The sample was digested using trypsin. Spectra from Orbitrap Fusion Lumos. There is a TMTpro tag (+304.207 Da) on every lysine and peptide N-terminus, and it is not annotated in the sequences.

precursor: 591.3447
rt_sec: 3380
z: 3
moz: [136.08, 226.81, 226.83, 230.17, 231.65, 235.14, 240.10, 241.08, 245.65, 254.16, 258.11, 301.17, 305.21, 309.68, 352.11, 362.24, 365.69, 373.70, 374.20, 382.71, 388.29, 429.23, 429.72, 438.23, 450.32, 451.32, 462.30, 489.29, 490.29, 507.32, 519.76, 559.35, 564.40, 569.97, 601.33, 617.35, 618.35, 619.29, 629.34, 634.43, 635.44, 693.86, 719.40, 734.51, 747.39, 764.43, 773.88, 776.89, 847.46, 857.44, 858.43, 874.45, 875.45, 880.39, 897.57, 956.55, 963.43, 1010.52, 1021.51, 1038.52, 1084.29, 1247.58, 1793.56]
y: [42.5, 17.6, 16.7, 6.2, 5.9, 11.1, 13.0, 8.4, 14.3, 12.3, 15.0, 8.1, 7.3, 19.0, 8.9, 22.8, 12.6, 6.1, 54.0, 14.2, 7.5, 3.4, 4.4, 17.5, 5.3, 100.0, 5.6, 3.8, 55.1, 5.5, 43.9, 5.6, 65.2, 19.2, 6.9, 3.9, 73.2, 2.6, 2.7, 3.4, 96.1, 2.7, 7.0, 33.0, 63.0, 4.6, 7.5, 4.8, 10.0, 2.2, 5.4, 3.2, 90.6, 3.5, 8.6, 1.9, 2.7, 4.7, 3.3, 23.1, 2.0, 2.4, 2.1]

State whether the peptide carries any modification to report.
The answer is no.

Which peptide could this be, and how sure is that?
GQQEQYVALK - 0.99

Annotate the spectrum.
451.32 → y1
635.44 → y3
875.45 → b5
618.35 → b3
564.40 → y2
747.39 → b4
490.29 → b2
136.08 → Imm-Y
734.51 → y4
1038.52 → b6
362.24 → b1
258.11 → internal QE
240.10 → internal QE-H2O
847.46 → a5
897.57 → y5
305.21 → cleaved tag
719.40 → a4
601.33 → b3-NH3
462.30 → a2
858.43 → b5-NH3
1010.52 → a6
857.44 → b5-H2O

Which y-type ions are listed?
y1, y2, y3, y4 and y5.